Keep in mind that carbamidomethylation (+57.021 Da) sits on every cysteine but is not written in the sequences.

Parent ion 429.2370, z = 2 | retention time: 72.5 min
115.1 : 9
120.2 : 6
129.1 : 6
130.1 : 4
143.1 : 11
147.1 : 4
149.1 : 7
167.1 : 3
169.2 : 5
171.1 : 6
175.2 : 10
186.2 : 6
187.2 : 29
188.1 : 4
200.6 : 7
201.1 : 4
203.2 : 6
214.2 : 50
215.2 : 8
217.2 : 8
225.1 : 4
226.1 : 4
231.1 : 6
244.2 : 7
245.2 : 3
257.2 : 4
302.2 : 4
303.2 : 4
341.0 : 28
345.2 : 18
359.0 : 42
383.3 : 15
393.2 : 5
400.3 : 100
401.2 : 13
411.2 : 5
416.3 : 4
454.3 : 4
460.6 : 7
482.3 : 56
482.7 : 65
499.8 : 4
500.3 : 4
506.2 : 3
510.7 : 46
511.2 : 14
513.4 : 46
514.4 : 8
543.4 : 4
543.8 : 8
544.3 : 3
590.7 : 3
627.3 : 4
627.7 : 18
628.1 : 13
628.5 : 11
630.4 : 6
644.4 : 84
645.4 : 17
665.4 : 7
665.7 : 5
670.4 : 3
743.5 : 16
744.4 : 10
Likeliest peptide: NVMPLGAR
Match probability: 0.90
Other possibilities: NVMLPGAR, 0.10
These differ by one swap of neighbours.
Mods: none | Formula: C36H64N12O10S | Theoretical neutral mass: 856.4589 Da | Explained intensity: 30% | Bond coverage: 6 of 7 | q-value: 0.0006 | Protein match: NADH dehydrogenase [ubiquinone] 1 beta subcomplex subunit 8, mitochondrial (NDUFB8, O95169) | Taxon: Homo sapiens | Stretches of unproven order: G6-A7
Identified fragments, assuming the first: 644.4 is y(6); 214.2 is b(2); 513.4 is y(5); 345.2 is b(3); 645.4 is y(6) isotope; 743.5 is y(7); 175.2 is y(1); 514.4 is y(5) isotope; 665.4 is b(7)-H2O; 186.2 is a(2); 627.3 is y(6)-NH3; 303.2 is y(3); 416.3 is y(4)

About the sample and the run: The sample analysed here came from Homo sapiens. Enzyme used for proteolysis: trypsin. The peptide ions were fragmented by HCD; the mass spectrometer was Orbitrap Fusion Lumos. MS2 resolution: low (0.5 m/z tolerance).